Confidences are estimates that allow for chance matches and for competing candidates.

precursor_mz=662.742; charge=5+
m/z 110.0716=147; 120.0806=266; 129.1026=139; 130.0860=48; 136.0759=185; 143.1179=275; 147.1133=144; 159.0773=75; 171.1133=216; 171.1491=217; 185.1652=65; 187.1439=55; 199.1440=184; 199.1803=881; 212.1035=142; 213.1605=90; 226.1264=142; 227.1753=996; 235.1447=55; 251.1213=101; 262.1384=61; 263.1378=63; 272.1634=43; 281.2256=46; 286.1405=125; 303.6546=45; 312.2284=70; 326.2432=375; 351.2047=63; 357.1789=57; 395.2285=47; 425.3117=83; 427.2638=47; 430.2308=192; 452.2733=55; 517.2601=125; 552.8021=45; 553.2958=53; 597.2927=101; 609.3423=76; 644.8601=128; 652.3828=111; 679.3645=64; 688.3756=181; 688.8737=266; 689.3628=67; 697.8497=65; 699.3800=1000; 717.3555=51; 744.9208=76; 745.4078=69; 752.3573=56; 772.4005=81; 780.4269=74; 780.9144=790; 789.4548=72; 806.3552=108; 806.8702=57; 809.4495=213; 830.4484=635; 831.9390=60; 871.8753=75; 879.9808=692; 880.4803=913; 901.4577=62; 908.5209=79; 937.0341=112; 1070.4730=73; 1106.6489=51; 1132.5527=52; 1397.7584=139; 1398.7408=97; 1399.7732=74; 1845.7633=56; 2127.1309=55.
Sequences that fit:
#1 VADALTNAVAHVDDM(ox)PNALSALSDLHAHK(fo)LR (confidence 0.30)
#2 something else (confidence 0.70)
Fragment ions: 143.1179: a2+, 688.8737: y12++ 13C, 171.1133: b2+, 688.3756: y12++, 110.0716: imm. H, 644.8601: y11++, 286.1405: b3+, 652.3828: y5+, 609.3423: y10++, 744.9208: y13++, 780.4269: y14++, 789.4548: y6+, 679.3645: y12-H2O++, 357.1789: b4+, 553.2958: b6-H2O+, 395.2285: y6++, 427.2638: y3-NH3+, 552.8021: y9++

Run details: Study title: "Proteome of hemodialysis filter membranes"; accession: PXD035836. Sample source (organism): Homo sapiens. Digest: trypsin. Peptide fragmentation: HCD.